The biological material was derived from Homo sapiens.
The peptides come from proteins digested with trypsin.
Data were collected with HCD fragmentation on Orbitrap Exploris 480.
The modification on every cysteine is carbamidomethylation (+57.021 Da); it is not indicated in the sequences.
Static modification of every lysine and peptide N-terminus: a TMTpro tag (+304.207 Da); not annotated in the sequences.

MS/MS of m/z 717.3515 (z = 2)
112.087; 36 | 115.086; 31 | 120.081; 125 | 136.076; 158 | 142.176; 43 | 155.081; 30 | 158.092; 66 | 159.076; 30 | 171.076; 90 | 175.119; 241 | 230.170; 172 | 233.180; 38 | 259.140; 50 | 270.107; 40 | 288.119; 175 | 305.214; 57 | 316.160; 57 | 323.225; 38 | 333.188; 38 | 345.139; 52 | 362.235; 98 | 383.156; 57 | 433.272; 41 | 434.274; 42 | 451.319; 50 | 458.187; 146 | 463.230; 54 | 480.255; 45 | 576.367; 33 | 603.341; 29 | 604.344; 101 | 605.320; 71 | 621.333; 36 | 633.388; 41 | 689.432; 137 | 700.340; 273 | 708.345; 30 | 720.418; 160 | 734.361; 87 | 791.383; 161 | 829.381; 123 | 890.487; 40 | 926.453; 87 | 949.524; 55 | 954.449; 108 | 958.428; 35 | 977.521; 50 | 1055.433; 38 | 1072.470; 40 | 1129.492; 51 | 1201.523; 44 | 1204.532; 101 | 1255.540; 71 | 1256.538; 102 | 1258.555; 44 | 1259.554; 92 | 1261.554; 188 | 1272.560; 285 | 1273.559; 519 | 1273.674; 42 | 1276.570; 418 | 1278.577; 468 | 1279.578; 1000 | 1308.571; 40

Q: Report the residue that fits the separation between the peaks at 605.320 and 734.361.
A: A residue mass of 129.043, that of glutamate (E), matches the observed gap of 129.041.

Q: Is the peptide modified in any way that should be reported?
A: No modifications to list.

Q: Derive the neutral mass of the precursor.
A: Result 1432.688 Da; calc: (m/z − 1.00728) × 2.

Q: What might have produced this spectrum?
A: GNEEGYFGTR, probability 0.99

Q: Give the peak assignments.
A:
112.087 imm(R-NH3)
120.081 imm(F)
136.076 imm(Y)
158.092 y1-NH3
175.119 y1
259.140 y2-NH3
305.214 tag ion
316.160 y3-NH3
333.188 y3
362.235 b1
463.230 y4-NH3
480.255 y4
605.320 b3
700.340 y6
708.345 prec-H2O 2+
734.361 b4
791.383 b5
829.381 y7
926.453 a6
954.449 b6
958.428 y8
1055.433 y9-NH3
1072.470 y9

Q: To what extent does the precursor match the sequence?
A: Theoretical m/z = 717.3527, thus error = -1.6 ppm.

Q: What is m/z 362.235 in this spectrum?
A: The signal at m/z 362.235 is annotated b1: the first residue (G), charge 1+.